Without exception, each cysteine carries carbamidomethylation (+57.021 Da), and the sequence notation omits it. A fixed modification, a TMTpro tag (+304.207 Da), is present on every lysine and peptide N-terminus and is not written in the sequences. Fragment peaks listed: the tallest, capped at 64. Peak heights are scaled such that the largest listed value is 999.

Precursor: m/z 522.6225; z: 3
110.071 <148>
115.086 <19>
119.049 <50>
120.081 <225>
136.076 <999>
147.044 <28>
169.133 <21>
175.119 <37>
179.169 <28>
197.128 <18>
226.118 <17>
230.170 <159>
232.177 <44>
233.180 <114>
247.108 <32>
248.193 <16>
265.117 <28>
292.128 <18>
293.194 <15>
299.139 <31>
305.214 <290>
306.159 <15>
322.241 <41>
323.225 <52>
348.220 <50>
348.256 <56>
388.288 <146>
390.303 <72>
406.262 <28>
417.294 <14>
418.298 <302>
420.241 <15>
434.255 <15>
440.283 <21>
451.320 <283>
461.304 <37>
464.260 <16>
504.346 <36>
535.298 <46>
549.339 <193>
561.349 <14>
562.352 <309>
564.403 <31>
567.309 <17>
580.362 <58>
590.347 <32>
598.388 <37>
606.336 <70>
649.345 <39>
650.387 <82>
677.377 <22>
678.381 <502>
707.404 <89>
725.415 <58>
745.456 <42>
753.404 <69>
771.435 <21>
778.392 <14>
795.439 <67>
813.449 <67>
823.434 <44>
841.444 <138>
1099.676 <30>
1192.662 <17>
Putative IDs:
#1 IMEYYE[Dehydrated]K	0.75
#2 something unlisted	0.25
Observed mass: 1564.846 Da
Labelled peaks: imm Y 136.076 | intact tag 305.214 | a1 390.303 | b1 418.298 | y1 451.320 | b2 549.339 | y2 562.352 | a3 650.387 | b3 678.381 | y3-H2O 707.404 | y3 725.415 | a4 813.449 | b4-H2O 823.434 | b4 841.444

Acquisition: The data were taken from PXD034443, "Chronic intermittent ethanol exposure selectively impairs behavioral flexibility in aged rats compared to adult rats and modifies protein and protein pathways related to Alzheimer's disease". The sample material stems from Rattus norvegicus. The sample: material: hippocampus; time: aged (70 weeks old at start); tmt mix: ethanol gavage and water gavage rats; fraction: 17. The proteins were cleaved with trypsin. Spectra from Q Exactive HF.